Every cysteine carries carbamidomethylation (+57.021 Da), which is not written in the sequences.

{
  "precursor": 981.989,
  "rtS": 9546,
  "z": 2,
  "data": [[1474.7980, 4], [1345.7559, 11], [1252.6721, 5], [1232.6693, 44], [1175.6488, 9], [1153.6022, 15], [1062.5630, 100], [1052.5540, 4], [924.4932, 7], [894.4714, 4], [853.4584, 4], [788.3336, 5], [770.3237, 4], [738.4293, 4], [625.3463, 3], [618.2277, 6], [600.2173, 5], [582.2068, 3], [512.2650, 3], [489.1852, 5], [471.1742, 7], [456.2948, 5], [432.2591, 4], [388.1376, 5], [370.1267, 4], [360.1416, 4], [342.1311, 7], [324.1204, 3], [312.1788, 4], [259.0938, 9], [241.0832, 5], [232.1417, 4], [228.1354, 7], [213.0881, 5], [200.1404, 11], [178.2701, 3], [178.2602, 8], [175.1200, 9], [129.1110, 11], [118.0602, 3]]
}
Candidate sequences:
- ETEEEIGLPASFVETVGR	99%
Intensity explained: 72% | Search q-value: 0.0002 | Protein match: Probable NTP pyrophosphohydrolase protein, MutT/nudix family (RHE_CH03050, Q2K5R9) | Neutral mass: 1961.963 Da | Order not fixed by the main ion series: E1-E3, P9-A10, S11-E14, T15-V16
Fragment ions:
- y(1), 175.1200
- y(2), 232.1417
- y(4), 432.2591
- y(8), 894.4714
- y(10), 1062.5630
- y(11), 1175.6488
- y(12), 1232.6693
- y(13), 1345.7559
- y(14), 1474.7980
- b(3), 360.1416
- b(4), 489.1852
- b(5), 618.2277
- b(7), 788.3336
- b(2)-H2O, 213.0881
- b(3)-H2O, 342.1311
- b(4)-H2O, 471.1742
- b(5)-H2O, 600.2173
- b(7)-H2O, 770.3237
- internal EE-H2O, 241.0832
- internal EE, 259.0938
- internal EEE-H2O, 370.1267
- internal EEE, 388.1376

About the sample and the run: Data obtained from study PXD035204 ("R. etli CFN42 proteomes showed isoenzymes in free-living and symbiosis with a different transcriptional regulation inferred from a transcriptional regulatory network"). Organism(s): Rhizobium etli CFN 42. The digest was prepared with trypsin. Fragmentation was carried out by HCD, with LTQ as the instrument.